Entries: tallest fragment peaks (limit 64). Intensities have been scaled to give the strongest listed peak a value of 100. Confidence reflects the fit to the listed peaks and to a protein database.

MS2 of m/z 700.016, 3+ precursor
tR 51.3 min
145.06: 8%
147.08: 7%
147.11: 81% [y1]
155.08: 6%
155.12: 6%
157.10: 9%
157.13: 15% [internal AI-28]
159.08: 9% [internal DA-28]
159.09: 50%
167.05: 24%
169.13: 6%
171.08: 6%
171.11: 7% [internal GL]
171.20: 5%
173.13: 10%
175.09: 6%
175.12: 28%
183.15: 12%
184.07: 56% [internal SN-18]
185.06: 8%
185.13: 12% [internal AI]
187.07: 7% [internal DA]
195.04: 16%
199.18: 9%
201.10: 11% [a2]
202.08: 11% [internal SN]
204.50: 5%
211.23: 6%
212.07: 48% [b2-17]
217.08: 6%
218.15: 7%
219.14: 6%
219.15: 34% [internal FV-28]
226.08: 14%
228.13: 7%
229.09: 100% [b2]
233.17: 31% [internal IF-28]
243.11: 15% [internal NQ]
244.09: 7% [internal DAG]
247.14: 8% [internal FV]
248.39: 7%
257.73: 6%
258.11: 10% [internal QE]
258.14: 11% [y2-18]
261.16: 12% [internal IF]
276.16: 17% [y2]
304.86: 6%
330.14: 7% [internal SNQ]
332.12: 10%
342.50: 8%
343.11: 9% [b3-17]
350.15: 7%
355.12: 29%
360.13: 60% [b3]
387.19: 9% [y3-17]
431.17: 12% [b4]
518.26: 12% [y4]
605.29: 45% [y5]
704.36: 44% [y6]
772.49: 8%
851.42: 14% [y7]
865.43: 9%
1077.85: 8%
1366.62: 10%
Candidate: NNMAIFSDAGLLFVSNQEK
P(correct): 0.99
Lower-ranked matches: none close
Mods: none
Formula: C92H144N24O30S
Calculated monoisotopic mass: 2097.0201 Da
Intensity explained: 66%
Backbone bonds with an ion: 9 of 18
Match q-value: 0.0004
Observed mass: 2097.026 Da

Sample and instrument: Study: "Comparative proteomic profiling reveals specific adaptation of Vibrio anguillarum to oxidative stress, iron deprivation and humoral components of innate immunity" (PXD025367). Experimental condition: organism: Vibrio anguillarum. The peptides result from digestion with trypsin. The instrument in this experiment was Q Exactive; ions were fragmented by HCD.